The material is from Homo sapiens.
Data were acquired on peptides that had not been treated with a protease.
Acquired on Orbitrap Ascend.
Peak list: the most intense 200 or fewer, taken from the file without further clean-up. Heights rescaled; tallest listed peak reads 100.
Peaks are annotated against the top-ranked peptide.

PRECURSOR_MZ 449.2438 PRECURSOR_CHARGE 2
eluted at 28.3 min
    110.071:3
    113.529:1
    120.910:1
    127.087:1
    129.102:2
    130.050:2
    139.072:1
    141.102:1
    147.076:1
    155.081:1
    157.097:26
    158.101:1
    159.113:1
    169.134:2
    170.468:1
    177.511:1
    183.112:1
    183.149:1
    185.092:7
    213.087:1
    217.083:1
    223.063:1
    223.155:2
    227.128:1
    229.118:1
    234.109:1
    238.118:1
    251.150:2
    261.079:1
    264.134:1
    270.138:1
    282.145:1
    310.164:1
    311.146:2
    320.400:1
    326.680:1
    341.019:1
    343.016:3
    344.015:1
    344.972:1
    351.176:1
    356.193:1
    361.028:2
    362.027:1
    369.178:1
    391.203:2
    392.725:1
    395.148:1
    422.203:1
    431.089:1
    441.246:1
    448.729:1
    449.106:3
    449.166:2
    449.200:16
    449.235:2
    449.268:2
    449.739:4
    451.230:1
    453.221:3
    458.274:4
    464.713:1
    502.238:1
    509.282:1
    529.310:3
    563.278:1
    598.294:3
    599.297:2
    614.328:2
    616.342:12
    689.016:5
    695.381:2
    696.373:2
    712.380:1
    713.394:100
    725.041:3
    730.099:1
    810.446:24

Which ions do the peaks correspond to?
458.274 [y4], 529.310 [y5], 616.342 [y6], 713.394 [y7], 810.446 [y8], 185.092 [b2], 282.145 [b3], 369.178 [b4], 441.246 [y4-NH3], 695.381 [y7-H2O], 696.373 [y7-NH3], 264.134 [b3-H2O], 422.203 [b5-H2O], 157.097 [a2], 509.282 [internal-PSAPR], 158.101 [a2+i]

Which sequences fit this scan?
#1 SPPSAPRSV (0.99)

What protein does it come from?
Ataxin-1 (ATXN1, P54253), residues 88 to 96.

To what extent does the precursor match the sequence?
Theory gives m/z 449.2431; the error is then +1.6 ppm.

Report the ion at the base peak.
That's y7 at m/z 713.394, in other words the last 7 residues (PSAPRSV), charge 1+.